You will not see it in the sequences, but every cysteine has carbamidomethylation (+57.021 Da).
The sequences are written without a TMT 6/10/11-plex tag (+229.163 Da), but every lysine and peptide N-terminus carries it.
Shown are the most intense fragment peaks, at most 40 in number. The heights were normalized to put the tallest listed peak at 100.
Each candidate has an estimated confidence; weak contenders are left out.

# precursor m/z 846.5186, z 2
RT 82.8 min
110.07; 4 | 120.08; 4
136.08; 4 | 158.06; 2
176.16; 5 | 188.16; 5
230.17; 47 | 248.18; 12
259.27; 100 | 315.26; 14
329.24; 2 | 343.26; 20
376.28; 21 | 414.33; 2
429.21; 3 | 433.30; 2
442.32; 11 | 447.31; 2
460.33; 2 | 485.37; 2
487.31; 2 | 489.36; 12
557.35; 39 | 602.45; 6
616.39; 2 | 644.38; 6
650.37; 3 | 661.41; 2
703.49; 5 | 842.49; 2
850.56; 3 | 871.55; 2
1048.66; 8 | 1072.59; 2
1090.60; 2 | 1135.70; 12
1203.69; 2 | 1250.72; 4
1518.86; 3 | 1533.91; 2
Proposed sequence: IVN(deam)SPTFTIIK (confident)
Modifications: deamidation on N3 | Molecular formula: C74[13C]8H136N14[15N]2O21 | Calculated monoisotopic mass: 1691.0275 Da | Mass error: -2.9 ppm | Matched intensity: 59% | Source protein: tRNA threonylcarbamoyladenosine biosynthesis protein TsaE (tsaE, O05515) | Observed mass: 1691.023 Da
What each peak is:
Imm-F	120.08
cleaved tag	230.17
a1	315.26
b1	343.26
y1	376.28
a2	414.33
b2	442.32
y2	489.36
b3	557.35
y3	602.45
a4	616.39
b4	644.38
y4	703.49
b6	842.49
y5	850.56
y7	1048.66
b8-H2O	1072.59
b8	1090.60
y8	1135.70
b9	1203.69
y9	1250.72

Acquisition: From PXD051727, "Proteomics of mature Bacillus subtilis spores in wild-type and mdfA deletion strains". Organism: Bacillus subtilis PY79. Recorded for this sample: strain: PY79; material: mature spores; extract: high pH reversed-phase peptide fraction; fraction: 6. The peptides result from digestion with trypsin. For these measurements the instrument was Orbitrap Fusion.